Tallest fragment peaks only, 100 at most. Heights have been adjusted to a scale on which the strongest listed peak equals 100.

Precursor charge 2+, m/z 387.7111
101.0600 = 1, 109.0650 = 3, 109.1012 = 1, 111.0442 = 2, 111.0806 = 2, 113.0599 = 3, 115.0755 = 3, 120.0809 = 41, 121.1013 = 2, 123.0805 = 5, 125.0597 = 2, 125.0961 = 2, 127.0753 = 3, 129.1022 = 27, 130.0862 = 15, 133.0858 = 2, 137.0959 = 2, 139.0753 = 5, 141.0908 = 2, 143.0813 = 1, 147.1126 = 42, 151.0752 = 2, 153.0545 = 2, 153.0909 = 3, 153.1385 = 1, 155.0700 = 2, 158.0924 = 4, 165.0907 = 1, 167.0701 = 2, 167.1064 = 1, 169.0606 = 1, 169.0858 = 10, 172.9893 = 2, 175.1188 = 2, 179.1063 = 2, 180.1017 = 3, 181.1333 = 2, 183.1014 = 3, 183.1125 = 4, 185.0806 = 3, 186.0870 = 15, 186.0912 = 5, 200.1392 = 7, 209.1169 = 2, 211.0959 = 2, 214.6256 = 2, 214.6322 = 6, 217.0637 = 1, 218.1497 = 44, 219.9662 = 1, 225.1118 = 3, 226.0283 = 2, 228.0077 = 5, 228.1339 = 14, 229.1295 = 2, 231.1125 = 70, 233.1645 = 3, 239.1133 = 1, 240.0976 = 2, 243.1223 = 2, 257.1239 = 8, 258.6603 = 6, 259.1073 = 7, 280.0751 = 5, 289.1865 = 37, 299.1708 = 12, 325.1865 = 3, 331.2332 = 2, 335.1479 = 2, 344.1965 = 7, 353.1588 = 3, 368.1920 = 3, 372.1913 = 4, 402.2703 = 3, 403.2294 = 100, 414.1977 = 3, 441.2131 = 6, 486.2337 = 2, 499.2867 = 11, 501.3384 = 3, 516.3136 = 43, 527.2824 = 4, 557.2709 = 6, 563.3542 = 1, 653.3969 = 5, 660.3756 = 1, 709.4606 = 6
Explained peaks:
ion	m/z
y1 +K	147.11
y2 +A	218.15
y3 +A	289.19
y4 +N	403.23
y5 +I	516.31
y5^2	258.66
y7^2 +GN	344.20
b4	372.19
b5 +N	486.23
b6 +A	557.27
y1-H2O	129.10
y1-NH3	130.09
y2-H2O	200.14
y5-NH3	499.29
int(AA)	143.08
int(NA-CO)	158.09
int(NA)	186.09
int(NI)	228.13
int(NAA)	257.12
int(INA)	299.17
Ranking:
  SGNINAAK (90%)
Modified residues: none
Chemical formula: C31H55N11O12
Error: +5.8 ppm
Share of listed intensity explained: 58%
Cleavages seen: 6 of 7
Source protein: T-complex protein 1 subunit gamma (CCT3, P49368)
Residues: 24-31
Species: Homo sapiens
Measured neutral mass: 773.408 Da
Residues the ladder does not order: G2-N3

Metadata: The sample was taken from Homo sapiens. Sample conditions: strain: U2OS; material: cell lysate pull-down (bound fraction); extract: nanotrap immunoprecipitation. The protein sample was treated with trypsin for digestion. The instrument was Q Exactive HF. Charge deconvolution was applied to those fragments whose charge was readable.